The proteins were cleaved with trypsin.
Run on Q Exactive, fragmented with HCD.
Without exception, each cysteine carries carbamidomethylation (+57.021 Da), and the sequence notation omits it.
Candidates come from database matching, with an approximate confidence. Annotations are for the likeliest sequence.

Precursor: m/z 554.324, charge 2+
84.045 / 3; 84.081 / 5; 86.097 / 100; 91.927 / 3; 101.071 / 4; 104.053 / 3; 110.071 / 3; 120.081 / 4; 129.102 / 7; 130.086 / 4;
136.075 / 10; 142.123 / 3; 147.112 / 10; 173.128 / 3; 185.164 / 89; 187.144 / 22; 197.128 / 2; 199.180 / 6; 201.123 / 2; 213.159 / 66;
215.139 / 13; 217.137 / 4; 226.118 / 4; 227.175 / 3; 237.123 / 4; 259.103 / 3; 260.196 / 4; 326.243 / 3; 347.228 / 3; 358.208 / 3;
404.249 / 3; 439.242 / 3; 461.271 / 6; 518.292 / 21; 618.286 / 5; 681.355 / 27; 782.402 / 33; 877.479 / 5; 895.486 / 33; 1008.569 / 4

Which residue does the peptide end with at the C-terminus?
Lysine (K)

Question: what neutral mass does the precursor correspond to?
Evaluating 2 × (m/z − 1.00728) gives 1106.633 Da.

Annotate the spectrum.
84.081  Imm-K-NH3
86.097  Imm-L/I
129.102  y_1-H2O
130.086  y_1-NH3
136.075  Imm-Y
147.112  y_1
173.128  int(SI-CO)
185.164  a_2
187.144  int(LT-CO)
197.128  int(LT-H2O)
199.180  int(LL-CO)
201.123  int(SI)
213.159  b_2
215.139  int(LT)
227.175  int(LL)
259.103  int(GGGS)
260.196  y_2
326.243  b_3
347.228  y_3
404.249  y_4
439.242  y_9-H2O^2+
461.271  y_5
518.292  y_6
681.355  y_7
782.402  y_8
877.479  y_9-H2O
895.486  y_9
1008.569  y_10

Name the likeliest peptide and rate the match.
{"VLLTYGGGSIK": "99%"}

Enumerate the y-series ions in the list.
y1, y2, y3, y4, y5, y6, y7, y8, y9 and y10.

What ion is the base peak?
The ion Imm-L/I accounts for m/z 86.097: the immonium ion of leucine or isoleucine.

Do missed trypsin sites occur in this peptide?
Zero missed sites.

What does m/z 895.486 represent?
Peak m/z 895.486 -> y_9: the last 9 residues (LTYGGGSIK), charge 1+.